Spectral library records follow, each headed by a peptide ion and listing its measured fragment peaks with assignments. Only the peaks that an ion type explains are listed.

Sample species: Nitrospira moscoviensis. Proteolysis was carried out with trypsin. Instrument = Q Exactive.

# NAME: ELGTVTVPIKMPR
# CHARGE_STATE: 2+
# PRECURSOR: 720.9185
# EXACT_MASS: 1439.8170
741.447 100% y6
215.139 36% a2
941.560 35% y8
175.120 31% y1
272.172 24% y2
383.195 20% b4-H2O
240.135 16% int(GTV-H2O)
840.509 15% y7
225.124 15% b2-H2O
1198.682 15% y11
339.240 9% int(PIK)
482.265 8% b5-H2O
243.135 8% b2
102.056 8% a1
583.310 8% b6-H2O
255.147 8% y2-NH3
371.228 7% y6(2+)
158.093 7% y1-NH3
258.145 7% int(GTV)
403.214 6% y3
Estimated confidence: 0.99